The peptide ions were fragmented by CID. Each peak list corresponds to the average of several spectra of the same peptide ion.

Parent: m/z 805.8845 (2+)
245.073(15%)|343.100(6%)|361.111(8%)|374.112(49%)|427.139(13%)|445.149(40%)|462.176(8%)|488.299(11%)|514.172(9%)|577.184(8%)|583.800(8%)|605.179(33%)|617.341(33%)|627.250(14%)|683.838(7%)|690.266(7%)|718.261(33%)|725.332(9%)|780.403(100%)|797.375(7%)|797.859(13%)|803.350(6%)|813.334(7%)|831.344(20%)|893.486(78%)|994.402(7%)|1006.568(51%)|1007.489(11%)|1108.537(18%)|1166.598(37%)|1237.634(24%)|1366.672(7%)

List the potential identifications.
DEEAC[Carbamidomethyl]LLYEELVK - very strong, 99%

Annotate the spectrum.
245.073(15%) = b2|343.100(6%) = int EAC[Carbamidomethyl]-H2O|361.111(8%) = int EAC[Carbamidomethyl]|374.112(49%) = b3|427.139(13%) = b4-H2O|445.149(40%) = b4|462.176(8%) = unassigned|488.299(11%) = y4|514.172(9%) = unassigned|577.184(8%) = a5|583.800(8%) = y9(2+)|605.179(33%) = b5|617.341(33%) = y5|627.250(14%) = unassigned|683.838(7%) = y11(2+)|690.266(7%) = a6|718.261(33%) = b6|725.332(9%) = unassigned|780.403(100%) = y6|797.375(7%) = unassigned|797.859(13%) = unassigned|803.350(6%) = a7|813.334(7%) = b7-H2O|831.344(20%) = b7|893.486(78%) = y7|994.402(7%) = b8|1006.568(51%) = y8|1007.489(11%) = unassigned|1108.537(18%) = unassigned|1166.598(37%) = y9|1237.634(24%) = y10|1366.672(7%) = y11